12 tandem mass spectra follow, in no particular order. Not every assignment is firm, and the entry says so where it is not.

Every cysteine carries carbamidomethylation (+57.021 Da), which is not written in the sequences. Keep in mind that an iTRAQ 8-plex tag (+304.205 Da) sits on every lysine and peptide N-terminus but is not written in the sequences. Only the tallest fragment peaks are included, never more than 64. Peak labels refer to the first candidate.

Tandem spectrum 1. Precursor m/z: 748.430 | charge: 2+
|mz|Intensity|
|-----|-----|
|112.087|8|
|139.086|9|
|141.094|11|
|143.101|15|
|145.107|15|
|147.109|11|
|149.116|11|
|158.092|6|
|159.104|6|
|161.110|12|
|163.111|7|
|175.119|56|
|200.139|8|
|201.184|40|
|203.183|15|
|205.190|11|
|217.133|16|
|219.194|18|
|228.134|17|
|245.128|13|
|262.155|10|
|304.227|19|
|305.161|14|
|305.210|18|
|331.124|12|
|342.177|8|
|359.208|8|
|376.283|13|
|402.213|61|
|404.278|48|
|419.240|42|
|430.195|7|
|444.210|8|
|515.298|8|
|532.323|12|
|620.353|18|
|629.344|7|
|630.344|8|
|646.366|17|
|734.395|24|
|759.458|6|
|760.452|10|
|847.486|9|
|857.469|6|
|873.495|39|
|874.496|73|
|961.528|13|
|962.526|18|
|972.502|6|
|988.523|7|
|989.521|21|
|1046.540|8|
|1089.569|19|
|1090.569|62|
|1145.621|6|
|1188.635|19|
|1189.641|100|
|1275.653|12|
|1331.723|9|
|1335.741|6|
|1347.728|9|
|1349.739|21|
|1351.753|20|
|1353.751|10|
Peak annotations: 175.12 y(1) +R; 419.24 y(3) +PF; 532.32 y(4) +L; 646.37 y(5) +N; 759.46 y(6) +I; 873.50 y(7) +N; 988.52 y(8) +D; 1089.57 y(9) +T; 404.28 b(1) +V; 620.35 b(3) +TD; 734.40 b(4) +N; 847.49 b(5) +I; 961.53 b(6) +N; 158.09 y(1)-17; 305.16 y(2)-17; 402.21 y(3)-17; 515.30 y(4)-17; 629.34 y(5)-17; 376.28 a(1); 331.12 TDN internal; 342.18 NIN internal; 444.21 TDNI internal; 112.09 imm R-17; 305.21 tag ion; 630.34 y(5)-17+i; 874.50 y(7)+i; 962.53 b(6)+i; 989.52 y(8)+i; 1090.57 y(9)+i
Peptide matches:
1. VTDNINLPFR as its M+3 isotope (almost certain, 99%)
Chemical formula: C60[13C]7H109N18[15N]O19 | Organism: Phaeodactylum tricornutum | Stretches of unproven order: P8-F9

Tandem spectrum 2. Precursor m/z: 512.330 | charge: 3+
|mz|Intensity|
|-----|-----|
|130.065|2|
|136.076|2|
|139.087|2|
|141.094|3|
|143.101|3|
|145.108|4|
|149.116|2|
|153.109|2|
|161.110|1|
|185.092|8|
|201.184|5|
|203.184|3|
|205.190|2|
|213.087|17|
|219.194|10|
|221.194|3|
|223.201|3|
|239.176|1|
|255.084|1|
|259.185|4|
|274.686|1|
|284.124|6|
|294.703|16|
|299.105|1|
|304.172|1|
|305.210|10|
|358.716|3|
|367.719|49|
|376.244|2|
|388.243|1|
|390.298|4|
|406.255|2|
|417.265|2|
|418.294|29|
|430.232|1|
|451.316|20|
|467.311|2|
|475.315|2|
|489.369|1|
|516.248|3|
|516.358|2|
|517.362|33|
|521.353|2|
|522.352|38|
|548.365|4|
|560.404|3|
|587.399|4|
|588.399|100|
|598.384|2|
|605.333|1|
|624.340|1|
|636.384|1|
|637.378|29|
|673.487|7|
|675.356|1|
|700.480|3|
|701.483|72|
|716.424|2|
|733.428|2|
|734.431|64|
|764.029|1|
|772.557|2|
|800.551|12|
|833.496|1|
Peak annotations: 451.32 y(1) +K; 522.35 y(2) +A; 637.38 y(3) +D; 734.43 y(4) +P; 367.72 y(4)^2; 833.50 y(5) +V; 418.29 b(1) +I; 517.36 b(2) +V; 588.40 b(3) +A; 701.48 b(4) +L; 800.55 b(5) +V; 716.42 y(4)-18; 358.72 y(4)-18^2; 390.30 a(1); 489.37 a(2); 560.40 a(3); 673.49 a(4); 772.56 a(5); 185.09 PD-28 internal; 213.09 PD internal; 284.12 PDA internal; 305.21 tag ion
Peptide matches:
1. IVALVPDAK as its M+1 isotope (almost certain, 99%)
Chemical formula: C57[13C]14H124N16[15N]2O18 | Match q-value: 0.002 | Organism: Phaeodactylum tricornutum | Stretches of unproven order: none

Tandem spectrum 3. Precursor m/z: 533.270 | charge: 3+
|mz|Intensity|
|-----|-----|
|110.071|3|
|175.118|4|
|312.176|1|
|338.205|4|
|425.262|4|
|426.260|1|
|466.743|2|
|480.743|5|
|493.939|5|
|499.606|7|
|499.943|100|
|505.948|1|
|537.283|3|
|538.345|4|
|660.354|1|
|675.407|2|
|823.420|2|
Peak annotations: 175.12 y(1) +R; 312.18 y(2) +H; 425.26 y(3) +L; 538.35 y(4) +L; 675.41 y(5) +H; 338.21 y(5)^2; 660.35 b(4)-98; 823.42 b(5)-98; 480.74 b(6)-98^2; 537.28 b(7)-98^2; 499.94 p-98^3; 110.07 imm H
Peptide matches:
1. NAS[Phospho]TYHLLHR as its M+2 isotope (about even, 60%)
2. NAST[Phospho]YHLLHR as its M+2 isotope (less likely, 30%)
The fragments leave the site open.
Organism: Phaeodactylum tricornutum

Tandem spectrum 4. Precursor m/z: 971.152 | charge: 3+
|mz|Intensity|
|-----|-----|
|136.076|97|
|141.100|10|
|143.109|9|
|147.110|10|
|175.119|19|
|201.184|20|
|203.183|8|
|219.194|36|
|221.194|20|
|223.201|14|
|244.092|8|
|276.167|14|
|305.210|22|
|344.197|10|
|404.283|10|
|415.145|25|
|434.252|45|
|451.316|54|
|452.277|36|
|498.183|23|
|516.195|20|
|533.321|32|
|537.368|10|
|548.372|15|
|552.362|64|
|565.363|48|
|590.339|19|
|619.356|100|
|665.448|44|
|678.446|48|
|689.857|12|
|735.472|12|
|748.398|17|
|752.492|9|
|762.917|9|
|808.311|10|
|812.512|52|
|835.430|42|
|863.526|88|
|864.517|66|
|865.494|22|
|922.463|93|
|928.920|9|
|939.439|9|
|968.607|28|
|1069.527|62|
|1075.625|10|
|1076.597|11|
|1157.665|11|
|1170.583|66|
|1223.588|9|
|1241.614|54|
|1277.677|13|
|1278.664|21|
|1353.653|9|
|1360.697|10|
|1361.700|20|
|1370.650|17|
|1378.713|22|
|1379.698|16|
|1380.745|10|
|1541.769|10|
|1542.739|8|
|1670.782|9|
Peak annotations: 175.12 y(1) +R; 276.17 y(2) +T; 619.36 y(5) +PFV; 748.40 y(6) +E; 835.43 y(7) +S; 922.46 y(8) +S; 1069.53 y(9) +F; 1170.58 y(10) +T; 1241.61 y(11) +A; 452.28 b(1) +F; 565.36 b(2) +L; 678.45 b(3) +L; 735.47 b(4) +G; 863.53 b(5) +Q; 1075.63 b(7) +PD; 1277.68 b(9) +SD; 1378.71 b(10) +T; 1541.77 b(11) +Y; 1223.59 y(11)-18; 1360.70 b(10)-18; 1361.70 b(10)-17; 537.37 a(2); 344.20 PFV internal; 415.15 PDSD internal; 516.20 PDSDT internal; 136.08 imm Y; 305.21 tag ion
Peptide matches:
1. FLLGQPDSDTYQATFSSEPFVTR as its M+1 isotope (more likely than not, 65%)
2. FLLGQPDSDTYQ[Deamidated]ATFSSEPFVTR (less likely, 30%)
Deamidation and a 13C precursor both add about 1 Da.
Organism: Phaeodactylum tricornutum

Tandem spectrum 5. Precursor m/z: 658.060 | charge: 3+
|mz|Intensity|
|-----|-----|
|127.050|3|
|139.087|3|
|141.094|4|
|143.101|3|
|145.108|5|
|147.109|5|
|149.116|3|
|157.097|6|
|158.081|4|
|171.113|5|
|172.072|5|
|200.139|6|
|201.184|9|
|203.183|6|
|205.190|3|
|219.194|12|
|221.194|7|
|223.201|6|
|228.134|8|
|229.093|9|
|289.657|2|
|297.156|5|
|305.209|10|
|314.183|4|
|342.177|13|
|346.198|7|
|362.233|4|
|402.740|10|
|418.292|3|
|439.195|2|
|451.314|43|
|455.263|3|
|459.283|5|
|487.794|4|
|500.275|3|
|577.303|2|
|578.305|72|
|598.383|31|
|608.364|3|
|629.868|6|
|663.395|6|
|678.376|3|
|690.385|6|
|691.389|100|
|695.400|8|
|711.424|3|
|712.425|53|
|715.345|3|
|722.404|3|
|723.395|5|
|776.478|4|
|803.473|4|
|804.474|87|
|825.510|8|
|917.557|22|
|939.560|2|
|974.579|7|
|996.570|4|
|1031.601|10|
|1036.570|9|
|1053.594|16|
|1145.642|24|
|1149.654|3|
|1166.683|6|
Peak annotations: 451.31 y(1) +K; 598.38 y(2) +F; 712.43 y(3) +N; 825.51 y(4) +I; 939.56 y(5) +N; 996.57 y(6) +G; 1053.59 y(7) +G; 1166.68 y(8) +L; 362.23 b(1) +G; 578.31 b(3) +TD; 691.39 b(4) +I; 804.47 b(5) +I; 917.56 b(6) +L; 974.58 b(7) +G; 1031.60 b(8) +G; 1145.64 b(9) +N; 695.40 y(3)-17; 1036.57 y(7)-17; 1149.65 y(8)-17; 663.40 a(4); 776.48 a(5); 171.11 LG internal; 172.07 GN internal; 200.14 NI-28 internal; 228.13 NI internal; 229.09 GGN internal; 342.18 NIN internal; 305.21 tag ion
Peptide matches:
1. GTDIILGGNINFK as its M+2 isotope (almost certain, 99%)
Chemical formula: C75[13C]14H148N22[15N]2O25 | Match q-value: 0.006 | Organism: Phaeodactylum tricornutum | Stretches of unproven order: T2-D3

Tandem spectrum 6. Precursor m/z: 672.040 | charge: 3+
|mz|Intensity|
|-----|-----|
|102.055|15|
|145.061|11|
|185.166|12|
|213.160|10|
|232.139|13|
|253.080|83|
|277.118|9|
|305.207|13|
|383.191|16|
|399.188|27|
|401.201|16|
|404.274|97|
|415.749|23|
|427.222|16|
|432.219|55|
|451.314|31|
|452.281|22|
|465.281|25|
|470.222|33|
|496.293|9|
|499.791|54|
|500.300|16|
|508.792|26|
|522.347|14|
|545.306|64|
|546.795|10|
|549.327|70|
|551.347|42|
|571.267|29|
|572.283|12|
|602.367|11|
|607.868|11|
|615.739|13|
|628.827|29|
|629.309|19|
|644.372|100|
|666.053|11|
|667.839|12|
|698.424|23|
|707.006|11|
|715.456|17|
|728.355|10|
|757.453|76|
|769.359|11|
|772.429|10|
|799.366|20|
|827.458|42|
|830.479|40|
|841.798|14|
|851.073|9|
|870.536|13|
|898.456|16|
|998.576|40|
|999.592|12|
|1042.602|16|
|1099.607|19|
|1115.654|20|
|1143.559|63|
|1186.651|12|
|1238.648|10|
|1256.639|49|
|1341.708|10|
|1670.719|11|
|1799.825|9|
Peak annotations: 232.14 y(2) +GR; 432.22 y(4) +AE; 545.31 y(5) +L; 644.37 y(6) +V; 757.45 y(7) +I; 870.54 y(8) +I; 1042.60 y(10) +N[Deamidated]G; 1099.61 y(11) +G; 1186.65 y(12) +S; 452.28 b(1) +F; 551.35 b(2) +V; 698.42 b(3) +F; 827.46 b(4) +E; 1143.56 b(8); 1256.64 b(9) +I; 1238.65 b(9)-18; 102.06 imm E
Peptide matches:
1. FVFESGN[Deamidated]GIIVLAEGR as its M+1 isotope (highly likely, 90%)
Chemical formula: C85[13C]7H145N22[15N]O27 | Organism: Phaeodactylum tricornutum | Stretches of unproven order: N7-G8, A13-E14, G15-R16

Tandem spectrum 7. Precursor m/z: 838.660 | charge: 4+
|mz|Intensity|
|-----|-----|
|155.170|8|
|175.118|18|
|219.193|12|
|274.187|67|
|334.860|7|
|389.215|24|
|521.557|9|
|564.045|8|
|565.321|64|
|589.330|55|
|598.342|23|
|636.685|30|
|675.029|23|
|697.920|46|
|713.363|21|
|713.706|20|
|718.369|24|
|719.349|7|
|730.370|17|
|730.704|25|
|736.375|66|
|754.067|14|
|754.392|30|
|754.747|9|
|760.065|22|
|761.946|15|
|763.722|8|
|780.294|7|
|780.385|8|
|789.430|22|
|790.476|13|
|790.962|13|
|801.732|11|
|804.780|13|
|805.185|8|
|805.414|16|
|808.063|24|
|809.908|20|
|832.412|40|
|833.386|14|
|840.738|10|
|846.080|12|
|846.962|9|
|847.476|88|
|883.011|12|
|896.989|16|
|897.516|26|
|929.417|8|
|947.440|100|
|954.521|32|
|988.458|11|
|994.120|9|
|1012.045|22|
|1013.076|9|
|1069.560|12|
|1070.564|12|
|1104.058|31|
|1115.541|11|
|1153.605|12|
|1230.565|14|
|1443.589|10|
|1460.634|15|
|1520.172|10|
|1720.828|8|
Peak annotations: 175.12 y(1) +R; 274.19 y(2) +V; 389.22 y(3) +D; 589.33 y(5) +SL; 718.37 y(6) +E; 832.41 y(7) +N; 947.44 y(8) +D; 1443.59 y(12); 697.92 b(7)^2; 761.95 b(8)^2 +Q; 790.48 b(9)^2 +G; 847.48 b(10)^2 +N; 565.32 b(10)^3; 598.34 b(11)^3 +V; 954.52 b(12)^2 +D; 636.69 b(12)^3; 1012.05 b(13)^2 +D; 675.03 b(13)^3; 1069.56 b(14)^2 +D; 713.36 b(14)^3; 929.42 y(8)-18; 1115.54 y(10)-98; 1230.57 y(11)-98; 1460.63 y(13)-98; 1104.06 b(15)-98^2; 1153.61 b(16)-98^2
Peptide matches:
1. KRPAAFDQGNVDDDS[Phospho]VDNESLDVR as its M+1 isotope (almost certain, 99%)
Chemical formula: C123[13C]14H221N40[15N]2O53P | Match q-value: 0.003 | Organism: Phaeodactylum tricornutum | Stretches of unproven order: K1-D7, S15-V16, S20-L21

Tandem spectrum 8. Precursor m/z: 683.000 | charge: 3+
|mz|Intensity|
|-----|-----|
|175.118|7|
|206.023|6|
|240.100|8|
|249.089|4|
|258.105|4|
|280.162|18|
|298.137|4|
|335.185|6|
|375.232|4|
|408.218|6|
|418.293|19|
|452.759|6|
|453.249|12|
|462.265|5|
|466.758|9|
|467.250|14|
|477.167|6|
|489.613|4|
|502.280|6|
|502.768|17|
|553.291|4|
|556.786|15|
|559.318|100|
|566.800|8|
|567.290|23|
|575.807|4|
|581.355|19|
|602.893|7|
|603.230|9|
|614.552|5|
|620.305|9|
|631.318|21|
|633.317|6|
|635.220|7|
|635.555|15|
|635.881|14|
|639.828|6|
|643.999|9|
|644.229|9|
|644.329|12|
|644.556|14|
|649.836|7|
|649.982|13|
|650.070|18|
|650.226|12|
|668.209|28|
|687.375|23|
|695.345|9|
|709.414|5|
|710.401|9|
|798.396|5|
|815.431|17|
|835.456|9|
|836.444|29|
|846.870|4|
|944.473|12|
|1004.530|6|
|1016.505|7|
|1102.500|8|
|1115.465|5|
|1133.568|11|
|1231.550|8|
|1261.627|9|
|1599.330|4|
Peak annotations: 175.12 y(1) +R; 375.23 y(3) +TV; 462.27 y(4) +S; 559.32 y(5) +P; 280.16 y(5)^2; 687.38 y(6) +Q; 815.43 y(7) +Q; 408.22 y(7)^2; 944.47 y(8) +E; 556.79 y(10)^2 +PA; 418.29 b(1) +L; 581.36 b(2) +Y; 710.40 b(3) +Q[Deamidated]; 1102.50 b(7); 1231.55 b(8) +E; 335.19 y(6)-18^2; 836.44 b(5)-98; 1004.53 b(7)-98; 1133.57 b(8)-98; 1261.63 b(9)-98; 258.11 EQ internal; 298.14 PAE internal
Peptide matches:
1. LYQ[Deamidated]GS[Phospho]PAEQQPSTVR as its M+1 isotope (highly likely, 90%)
Chemical formula: C78[13C]7H137N23[15N]O32P | Organism: Phaeodactylum tricornutum | Stretches of unproven order: G4-S5, P6-A7, T13-V14

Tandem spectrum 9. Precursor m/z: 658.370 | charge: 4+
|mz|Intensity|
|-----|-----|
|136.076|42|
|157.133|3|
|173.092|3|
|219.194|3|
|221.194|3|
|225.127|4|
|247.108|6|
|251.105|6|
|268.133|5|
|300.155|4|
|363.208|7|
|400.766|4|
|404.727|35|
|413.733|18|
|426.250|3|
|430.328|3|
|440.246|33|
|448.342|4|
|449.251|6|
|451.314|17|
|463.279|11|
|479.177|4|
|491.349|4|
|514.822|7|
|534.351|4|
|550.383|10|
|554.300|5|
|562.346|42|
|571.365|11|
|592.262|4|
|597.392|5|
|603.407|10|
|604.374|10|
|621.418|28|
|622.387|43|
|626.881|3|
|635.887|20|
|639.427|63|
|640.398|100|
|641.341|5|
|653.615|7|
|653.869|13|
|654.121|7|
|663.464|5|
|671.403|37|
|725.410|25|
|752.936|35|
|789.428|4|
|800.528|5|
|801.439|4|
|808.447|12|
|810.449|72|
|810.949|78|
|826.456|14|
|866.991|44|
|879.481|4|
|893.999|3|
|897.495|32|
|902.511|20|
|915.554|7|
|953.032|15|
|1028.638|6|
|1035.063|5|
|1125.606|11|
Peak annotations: 451.31 y(1) +K; 550.38 y(2) +V; 663.46 y(3) +L; 800.53 y(4) +H; 400.77 y(4)^2; 915.55 y(5) +D; 1028.64 y(6) +I; 514.82 y(6)^2; 571.37 y(7)^2 +I; 635.89 y(8)^2 +E; 671.40 y(9)^2 +A; 752.94 y(10)^2 +Y; 810.45 y(11)^2 +D; 866.99 y(12)^2 +L; 902.51 y(13)^2 +A; 953.03 y(14)^2 +T; 463.28 b(2) +TG; 562.35 b(3) +V; 725.41 b(4) +Y; 826.46 b(5) +T; 897.50 b(6) +A; 1125.61 b(8) +LD; 626.88 y(8)-18^2; 801.44 y(11)-18^2; 894.00 y(13)-17^2; 808.45 b(5)-18; 879.48 b(6)-18; 534.35 a(3); 653.62 p-18^4; 653.87 p-17^4; 173.09 TA internal; 300.16 ALD internal; 479.18 DYAE internal; 136.08 imm Y; 654.12 p-17^4+i; 810.95 y(11)^2+i
Peptide matches:
1. TGVYTALDYAEIIDHLVK as its M+1 isotope (almost certain, 99%)
Chemical formula: C107[13C]14H193N27[15N]2O35 | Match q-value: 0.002 | Stretches of unproven order: T1-G2

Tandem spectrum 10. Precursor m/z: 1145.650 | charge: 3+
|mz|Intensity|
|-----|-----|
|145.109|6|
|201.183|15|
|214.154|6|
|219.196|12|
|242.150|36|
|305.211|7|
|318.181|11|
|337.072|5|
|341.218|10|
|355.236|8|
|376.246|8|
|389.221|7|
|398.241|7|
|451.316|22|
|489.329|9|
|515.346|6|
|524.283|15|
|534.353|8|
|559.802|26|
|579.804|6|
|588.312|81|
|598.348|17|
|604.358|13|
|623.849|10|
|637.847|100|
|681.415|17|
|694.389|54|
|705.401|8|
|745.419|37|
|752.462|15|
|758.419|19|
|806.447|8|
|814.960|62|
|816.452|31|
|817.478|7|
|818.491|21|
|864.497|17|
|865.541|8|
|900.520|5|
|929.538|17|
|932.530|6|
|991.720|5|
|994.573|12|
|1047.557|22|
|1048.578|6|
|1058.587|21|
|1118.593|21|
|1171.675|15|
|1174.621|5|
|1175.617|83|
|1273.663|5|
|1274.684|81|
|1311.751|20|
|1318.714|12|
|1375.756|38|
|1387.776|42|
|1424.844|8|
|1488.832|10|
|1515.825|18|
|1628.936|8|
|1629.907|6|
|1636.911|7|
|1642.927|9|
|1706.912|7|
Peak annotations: 451.32 y(1) +K; 598.35 y(2) +M[Oxidation]; 745.42 y(3) +F; 816.45 y(4) +A; 929.54 y(5) +L; 1058.59 y(6) +E; 1171.68 y(7) +L; 1318.71 y(8) +F; 1375.76 y(9) +G; 1488.83 y(10) +I; 376.25 b(1) +A; 489.33 b(2) +L; 604.36 b(3) +D; 705.40 b(4) +T; 818.49 b(5) +I; 932.53 b(6) +N; 1047.56 b(7) +D; 1118.59 b(8) +A; 1175.62 b(9) +G; 1274.68 b(10) +V; 1387.78 b(11) +L; 1515.83 b(12) +Q; 1628.94 b(13) +I; 534.35 y(2)-64; 752.46 y(4)-64; 865.54 y(5)-64; 1311.75 y(9)-64; 1424.84 y(10)-64; 214.15 LQ-28 internal; 242.15 LQ internal; 318.18 VAF internal; 341.22 VLQ internal; 398.24 GVLQ internal; 305.21 tag ion
Peptide matches:
1. ALDTINDAGVLQIVAFIGFLELAFM[Oxidation]K as its M+1 isotope (almost certain, 99%)
Chemical formula: C146[13C]14H257N35[15N]2O43S | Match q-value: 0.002 | Organism: Phaeodactylum tricornutum | Stretches of unproven order: V14-F16

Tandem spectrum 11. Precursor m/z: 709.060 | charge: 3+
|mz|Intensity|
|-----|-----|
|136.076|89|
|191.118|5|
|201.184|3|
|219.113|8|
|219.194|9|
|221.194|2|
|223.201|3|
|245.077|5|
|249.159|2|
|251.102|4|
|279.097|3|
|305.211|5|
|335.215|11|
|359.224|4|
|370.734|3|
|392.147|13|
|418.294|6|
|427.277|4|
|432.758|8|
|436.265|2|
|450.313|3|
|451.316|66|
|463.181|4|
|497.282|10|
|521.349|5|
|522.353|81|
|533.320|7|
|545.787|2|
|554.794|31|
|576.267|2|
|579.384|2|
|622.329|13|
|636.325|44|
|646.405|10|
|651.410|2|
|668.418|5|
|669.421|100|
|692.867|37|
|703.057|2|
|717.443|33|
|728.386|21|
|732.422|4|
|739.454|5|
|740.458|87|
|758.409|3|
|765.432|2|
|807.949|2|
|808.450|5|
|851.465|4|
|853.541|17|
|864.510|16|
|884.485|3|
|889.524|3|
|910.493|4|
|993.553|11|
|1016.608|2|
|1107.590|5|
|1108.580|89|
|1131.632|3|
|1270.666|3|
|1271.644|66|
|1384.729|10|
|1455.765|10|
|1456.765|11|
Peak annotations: 451.32 y(1) +K; 522.35 y(2) +A; 669.42 y(3) +F; 335.22 y(3)^2; 740.46 y(4) +A; 370.73 y(4)^2; 853.54 y(5) +L; 427.28 y(5)^2; 1016.61 y(6) +Y; 1131.63 y(7) +D; 418.29 b(1) +L; 533.32 b(2) +D; 646.41 b(3) +L; 717.44 b(4) +A; 864.51 b(5) +F; 993.55 b(6) +E; 1108.58 b(7) +D; 1271.64 b(8) +Y; 1384.73 b(9) +L; 1455.77 b(10) +A; 651.41 y(3)-18; 622.33 y(8)-17^2; 703.06 p-17^3; 191.12 AF-28 internal; 219.11 AF internal; 245.08 ED internal; 251.10 DY-28 internal; 279.10 DY internal; 392.15 FED internal; 463.18 AFED internal; 136.08 imm Y; 305.21 tag ion; 1456.77 b(10)+i
Peptide matches:
1. LDLAFEDYLAFAK as its M+1 isotope (almost certain, 99%)
Chemical formula: C87[13C]14H154N20[15N]2O27 | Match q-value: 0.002 | Organism: Phaeodactylum tricornutum | Stretches of unproven order: none

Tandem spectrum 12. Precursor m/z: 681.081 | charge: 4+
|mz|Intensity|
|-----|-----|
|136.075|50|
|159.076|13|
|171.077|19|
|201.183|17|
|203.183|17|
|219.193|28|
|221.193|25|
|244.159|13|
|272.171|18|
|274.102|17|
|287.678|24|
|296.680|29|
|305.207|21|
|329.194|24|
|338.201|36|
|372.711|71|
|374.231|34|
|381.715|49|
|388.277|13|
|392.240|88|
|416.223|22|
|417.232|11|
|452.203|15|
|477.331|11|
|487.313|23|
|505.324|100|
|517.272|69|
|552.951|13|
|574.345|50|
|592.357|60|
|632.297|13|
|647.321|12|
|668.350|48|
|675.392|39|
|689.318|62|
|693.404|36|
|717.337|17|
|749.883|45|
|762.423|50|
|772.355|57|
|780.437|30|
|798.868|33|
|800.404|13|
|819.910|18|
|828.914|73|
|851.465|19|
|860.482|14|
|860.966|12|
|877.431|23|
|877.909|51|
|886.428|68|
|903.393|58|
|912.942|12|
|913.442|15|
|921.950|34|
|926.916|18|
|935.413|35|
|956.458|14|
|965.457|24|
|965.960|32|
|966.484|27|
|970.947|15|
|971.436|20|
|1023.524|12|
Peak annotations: 272.17 y(2) +PR; 416.22 y(4) +GS; 517.27 y(5) +T; 632.30 y(6) +D; 689.32 y(7) +G; 717.34 y(10)^2 +KMT[Phospho]; 798.87 y(11)^2 +Y; 877.91 y(13)^2 +GT; 935.41 y(14)^2 +D; 970.95 y(15)^2 +A; 392.24 b(1) +S; 505.32 b(2) +I; 592.36 b(3) +S; 693.40 b(4) +T; 780.44 b(5) +S; 851.47 b(6) +A; 966.48 b(7) +D; 1023.52 b(8) +G; 860.48 b(11)^2 +TYK; 772.36 y(8)-98; 903.39 y(9)-98; 452.20 y(9)-98^2; 668.35 y(10)-98^2; 749.88 y(11)-98^2; 800.40 y(12)-98^2; 828.91 y(13)-98^2; 886.43 y(14)-98^2; 926.92 y(14)-17^2; 921.95 y(15)-98^2; 965.46 y(16)-98^2; 487.31 b(2)-18; 574.35 b(3)-18; 675.39 b(4)-18; 762.42 b(5)-18; 477.33 a(2); 159.08 SA internal; 274.10 SAD internal; 136.08 imm Y; 965.96 y(16)-98^2+i
Peptide matches:
1. SISTSADGTYKMT[Phospho]GDTGSPR as its M+1 isotope (almost certain, 99%)
Chemical formula: C96[13C]14H183N30[15N]2O43PS | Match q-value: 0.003 | Organism: Phaeodactylum tricornutum | Stretches of unproven order: M12-T13, G17-S18, P19-R20

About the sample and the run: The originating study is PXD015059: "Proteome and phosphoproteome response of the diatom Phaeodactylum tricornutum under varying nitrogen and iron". The sample analysed here came from Phaeodactylum tricornutum. Protein digestion was performed with trypsin. Spectra from LTQ Orbitrap Velos.